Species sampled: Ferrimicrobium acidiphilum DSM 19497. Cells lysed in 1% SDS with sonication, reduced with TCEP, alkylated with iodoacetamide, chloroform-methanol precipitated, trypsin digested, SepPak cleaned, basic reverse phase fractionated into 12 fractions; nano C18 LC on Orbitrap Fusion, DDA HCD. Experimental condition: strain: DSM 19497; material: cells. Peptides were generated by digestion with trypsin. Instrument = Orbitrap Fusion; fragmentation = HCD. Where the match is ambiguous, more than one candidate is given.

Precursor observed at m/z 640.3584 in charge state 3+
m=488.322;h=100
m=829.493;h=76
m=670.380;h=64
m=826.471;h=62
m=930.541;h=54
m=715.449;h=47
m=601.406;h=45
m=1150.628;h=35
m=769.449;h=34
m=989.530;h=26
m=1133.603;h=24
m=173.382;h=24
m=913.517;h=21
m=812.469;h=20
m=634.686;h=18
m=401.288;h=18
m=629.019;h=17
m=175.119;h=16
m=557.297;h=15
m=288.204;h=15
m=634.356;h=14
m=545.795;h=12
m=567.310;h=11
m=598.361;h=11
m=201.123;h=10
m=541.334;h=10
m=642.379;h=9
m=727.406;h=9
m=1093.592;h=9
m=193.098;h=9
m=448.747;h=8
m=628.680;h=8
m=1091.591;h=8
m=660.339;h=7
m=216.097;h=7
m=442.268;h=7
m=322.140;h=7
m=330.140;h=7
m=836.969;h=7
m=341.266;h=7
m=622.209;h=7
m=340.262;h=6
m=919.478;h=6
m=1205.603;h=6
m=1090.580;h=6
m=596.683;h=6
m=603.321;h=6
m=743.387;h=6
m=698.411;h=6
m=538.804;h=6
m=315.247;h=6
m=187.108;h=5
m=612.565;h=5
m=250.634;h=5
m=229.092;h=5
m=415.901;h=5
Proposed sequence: DLKAEIVGYTNNLSLIR [confident, 99%]
Formula: C85H143N23O27 | Calculated mass: 1918.0524 Da | Error: +0.5 ppm | Matched intensity: 78% | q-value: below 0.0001 | From protein: Uncharacterized protein (FEAC_13880, A0A0D8FUV0) | Organism: Ferrimicrobium acidiphilum | Precursor neutral mass: 1918.053 Da | Residues whose order the peaks leave open: D1-E5
Identified fragments: y4 (488.322) | y7 (829.493) | b6 (670.380) | b8 (826.471) | y8 (930.541) | y6 (715.449) | y5 (601.406) | y10 (1150.628) | b7 (769.449) | b9 (989.530) | y10-NH3 (1133.603) | y8-NH3 (913.517) | y7-NH3 (812.469) | precursor-NH3³⁺ (634.686) | y3 (401.288) | y1 (175.119) | b5 (557.297) | y2 (288.204) | precursor-H2O³⁺ (634.356) | b10²⁺ (545.795) | a2 (201.123) | b10 M+1 (1091.591) | int. TN (216.097) | int. LKAE (442.268) | int. GYT (322.140) | int. TNN (330.140) | y15-H2O²⁺ (836.969) | b10 (1090.580) | int. NN (229.092)